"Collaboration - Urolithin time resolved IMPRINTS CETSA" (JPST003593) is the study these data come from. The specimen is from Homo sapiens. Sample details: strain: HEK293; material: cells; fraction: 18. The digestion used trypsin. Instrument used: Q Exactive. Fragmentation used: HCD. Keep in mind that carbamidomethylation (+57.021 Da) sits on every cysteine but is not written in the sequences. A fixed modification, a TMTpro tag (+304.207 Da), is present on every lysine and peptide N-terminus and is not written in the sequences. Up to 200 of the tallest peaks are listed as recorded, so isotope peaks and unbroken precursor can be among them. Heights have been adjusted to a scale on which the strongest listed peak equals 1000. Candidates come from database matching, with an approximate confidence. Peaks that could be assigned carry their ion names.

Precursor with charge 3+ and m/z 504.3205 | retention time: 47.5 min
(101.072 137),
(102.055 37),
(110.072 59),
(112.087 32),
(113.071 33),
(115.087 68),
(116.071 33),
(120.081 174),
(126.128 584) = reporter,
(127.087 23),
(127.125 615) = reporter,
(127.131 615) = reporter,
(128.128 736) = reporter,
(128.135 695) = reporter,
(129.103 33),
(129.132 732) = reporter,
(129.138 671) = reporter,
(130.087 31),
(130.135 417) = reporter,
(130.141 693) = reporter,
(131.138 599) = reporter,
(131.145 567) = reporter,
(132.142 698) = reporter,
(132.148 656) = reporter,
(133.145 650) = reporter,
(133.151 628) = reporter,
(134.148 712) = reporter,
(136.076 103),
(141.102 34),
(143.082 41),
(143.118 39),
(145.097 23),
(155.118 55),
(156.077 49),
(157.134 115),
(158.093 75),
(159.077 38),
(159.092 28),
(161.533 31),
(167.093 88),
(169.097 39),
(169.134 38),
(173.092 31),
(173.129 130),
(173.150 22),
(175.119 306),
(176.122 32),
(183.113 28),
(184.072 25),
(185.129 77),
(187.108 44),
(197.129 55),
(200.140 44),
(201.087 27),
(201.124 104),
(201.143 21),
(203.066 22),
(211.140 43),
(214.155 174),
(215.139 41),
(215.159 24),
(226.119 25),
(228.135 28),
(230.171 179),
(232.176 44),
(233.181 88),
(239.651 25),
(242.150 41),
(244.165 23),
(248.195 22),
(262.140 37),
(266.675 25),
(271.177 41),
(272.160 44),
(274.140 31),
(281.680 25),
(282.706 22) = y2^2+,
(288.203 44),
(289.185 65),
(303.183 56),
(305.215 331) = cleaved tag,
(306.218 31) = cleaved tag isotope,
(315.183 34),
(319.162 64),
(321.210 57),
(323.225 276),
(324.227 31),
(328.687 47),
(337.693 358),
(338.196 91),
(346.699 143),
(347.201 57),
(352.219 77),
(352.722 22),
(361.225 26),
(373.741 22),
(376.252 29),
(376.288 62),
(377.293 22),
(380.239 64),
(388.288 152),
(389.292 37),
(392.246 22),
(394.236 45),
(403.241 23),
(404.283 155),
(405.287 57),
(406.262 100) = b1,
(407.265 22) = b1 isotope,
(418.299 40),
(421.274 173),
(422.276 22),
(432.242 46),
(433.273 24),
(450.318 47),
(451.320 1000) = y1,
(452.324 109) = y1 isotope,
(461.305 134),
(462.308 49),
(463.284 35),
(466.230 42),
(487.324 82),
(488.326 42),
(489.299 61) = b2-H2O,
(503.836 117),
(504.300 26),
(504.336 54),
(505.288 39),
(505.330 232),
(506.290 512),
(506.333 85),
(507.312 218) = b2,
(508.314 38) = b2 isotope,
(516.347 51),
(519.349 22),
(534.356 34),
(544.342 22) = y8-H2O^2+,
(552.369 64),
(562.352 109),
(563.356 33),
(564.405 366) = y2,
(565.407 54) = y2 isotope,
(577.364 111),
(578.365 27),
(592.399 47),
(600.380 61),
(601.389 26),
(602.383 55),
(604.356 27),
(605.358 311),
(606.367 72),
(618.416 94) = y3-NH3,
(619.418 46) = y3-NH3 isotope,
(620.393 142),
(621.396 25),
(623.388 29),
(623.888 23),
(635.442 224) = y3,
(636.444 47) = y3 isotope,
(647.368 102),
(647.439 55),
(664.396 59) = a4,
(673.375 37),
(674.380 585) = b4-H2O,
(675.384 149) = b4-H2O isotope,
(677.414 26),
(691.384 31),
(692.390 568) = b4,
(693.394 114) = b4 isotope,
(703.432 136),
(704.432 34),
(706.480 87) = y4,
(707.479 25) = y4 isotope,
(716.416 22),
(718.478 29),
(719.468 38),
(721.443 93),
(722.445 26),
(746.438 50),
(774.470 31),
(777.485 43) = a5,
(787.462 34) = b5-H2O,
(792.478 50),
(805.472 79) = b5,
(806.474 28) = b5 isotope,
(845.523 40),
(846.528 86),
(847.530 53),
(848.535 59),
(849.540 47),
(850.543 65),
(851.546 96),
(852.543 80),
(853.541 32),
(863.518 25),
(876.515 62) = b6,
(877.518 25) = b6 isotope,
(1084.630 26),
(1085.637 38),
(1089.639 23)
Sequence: TTANLAALK
Reliability: secure, 99%
Alternative assignments: none found
PTMs: only the fixed ones
Chemical formula: C55[13C]14H121N13[15N]4O19
Precursor error: +1.4 ppm
Bonds covered: 7 of 8
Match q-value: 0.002
Protein match: 3'-5' RNA helicase YTHDC2 (YTHDC2, Q9H6S0)
Location: 1098-1106
Protein's organism: Homo sapiens
Residues whose order the peaks leave open: A3-N4